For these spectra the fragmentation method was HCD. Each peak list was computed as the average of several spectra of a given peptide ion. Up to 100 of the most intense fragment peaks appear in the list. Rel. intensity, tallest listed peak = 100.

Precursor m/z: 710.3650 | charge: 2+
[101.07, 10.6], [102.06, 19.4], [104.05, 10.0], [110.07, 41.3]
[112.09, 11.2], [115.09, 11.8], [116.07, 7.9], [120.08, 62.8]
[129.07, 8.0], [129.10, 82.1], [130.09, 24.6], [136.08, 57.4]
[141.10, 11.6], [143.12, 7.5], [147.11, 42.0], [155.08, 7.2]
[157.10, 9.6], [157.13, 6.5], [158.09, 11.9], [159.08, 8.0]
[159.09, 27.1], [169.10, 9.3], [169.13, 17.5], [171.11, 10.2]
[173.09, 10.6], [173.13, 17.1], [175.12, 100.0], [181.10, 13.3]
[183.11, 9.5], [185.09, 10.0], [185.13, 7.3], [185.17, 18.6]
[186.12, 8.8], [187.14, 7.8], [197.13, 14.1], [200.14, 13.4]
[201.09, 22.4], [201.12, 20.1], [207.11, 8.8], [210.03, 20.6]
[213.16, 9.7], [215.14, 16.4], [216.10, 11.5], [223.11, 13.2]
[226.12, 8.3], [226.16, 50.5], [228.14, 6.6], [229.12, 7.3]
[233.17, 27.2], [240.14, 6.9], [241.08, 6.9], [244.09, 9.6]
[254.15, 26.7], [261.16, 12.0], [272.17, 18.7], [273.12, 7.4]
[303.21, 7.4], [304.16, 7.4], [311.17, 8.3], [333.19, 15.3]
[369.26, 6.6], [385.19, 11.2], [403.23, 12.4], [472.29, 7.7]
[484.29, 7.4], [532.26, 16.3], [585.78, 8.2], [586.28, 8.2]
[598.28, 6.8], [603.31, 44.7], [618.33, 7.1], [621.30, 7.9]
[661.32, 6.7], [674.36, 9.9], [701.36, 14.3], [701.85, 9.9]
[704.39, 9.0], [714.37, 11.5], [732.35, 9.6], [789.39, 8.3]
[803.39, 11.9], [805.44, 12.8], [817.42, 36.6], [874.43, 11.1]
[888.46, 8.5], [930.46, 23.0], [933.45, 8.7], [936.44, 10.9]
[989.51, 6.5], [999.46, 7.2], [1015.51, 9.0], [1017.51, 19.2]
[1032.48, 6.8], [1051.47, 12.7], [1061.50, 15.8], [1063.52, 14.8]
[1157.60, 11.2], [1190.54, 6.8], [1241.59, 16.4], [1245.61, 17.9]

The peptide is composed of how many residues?
12 residues.

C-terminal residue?
The residue is arginine (R).

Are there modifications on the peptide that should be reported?
No, there is none to report.

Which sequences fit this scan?
VLRDFADAELDR (confidence 99%)

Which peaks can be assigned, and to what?
imm E (102.06), imm R-17 (112.09), imm F (120.08), y1-17 (158.09), y1 (175.12), a2 (185.17), b2 (213.16), y2-17 (273.12), b3 (369.26), y3 (403.23), b4 (484.29), y5-17 (586.28), y5 (603.31), prec-18^2 (701.36), prec-17^2 (701.85), y7 (789.39), b7 (817.42), b8 (888.46), y8 (936.44), a9 (989.51), b9 (1017.51), y9 (1051.47), y10-17 (1190.54), b11 (1245.61)

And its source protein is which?
Ribonuclease G (rng, P0A9J0), residues 219 to 230.

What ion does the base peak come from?
m/z 175.12 is assigned as y1, that is, the last residue (R), charge 1+.

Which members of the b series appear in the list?
b2, b3, b4, b7, b8, b9 and b11.